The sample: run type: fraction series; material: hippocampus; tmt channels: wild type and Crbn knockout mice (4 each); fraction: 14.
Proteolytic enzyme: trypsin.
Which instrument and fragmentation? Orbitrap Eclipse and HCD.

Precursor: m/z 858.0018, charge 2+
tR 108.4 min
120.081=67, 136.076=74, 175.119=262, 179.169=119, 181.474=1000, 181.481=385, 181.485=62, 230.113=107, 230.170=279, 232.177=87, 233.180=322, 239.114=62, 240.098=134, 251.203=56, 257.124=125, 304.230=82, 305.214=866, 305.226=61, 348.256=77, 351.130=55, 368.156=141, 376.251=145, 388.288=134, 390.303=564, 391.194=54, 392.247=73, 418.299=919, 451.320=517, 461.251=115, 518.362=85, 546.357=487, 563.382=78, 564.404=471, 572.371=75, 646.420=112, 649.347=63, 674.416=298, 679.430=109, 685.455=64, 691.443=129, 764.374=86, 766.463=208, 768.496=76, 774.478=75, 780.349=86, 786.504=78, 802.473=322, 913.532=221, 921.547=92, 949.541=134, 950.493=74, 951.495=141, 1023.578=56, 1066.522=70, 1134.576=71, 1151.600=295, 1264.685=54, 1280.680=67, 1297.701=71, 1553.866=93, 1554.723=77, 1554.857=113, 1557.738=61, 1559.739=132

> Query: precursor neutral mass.
Computed: 1713.989 Da. Method: (m/z − 1.00728) × 2.

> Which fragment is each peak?
y1 at 451.320, y2 at 564.404, y3 at 679.430, y4 at 766.463, y5 at 913.532, y8 at 1297.701, b1 at 418.299, b2 at 546.357, b3 at 674.416, b4 at 802.473, b5 at 949.541, b7 at 1151.600, b8 at 1264.685, y6-18 at 1023.578, y8-17 at 1280.680, b7-17 at 1134.576, a1 at 390.303, a2 at 518.362, a3 at 646.420, a4 at 774.478, a5 at 921.547, QQ internal at 257.124, imm. F at 120.081, whole tag at 305.214

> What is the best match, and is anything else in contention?
(+304.21)-IQQQFSDLK(+304.21) (confidence 99%)

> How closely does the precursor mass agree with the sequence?
That is an error of -1.2 ppm, since the calculated m/z is 858.0028.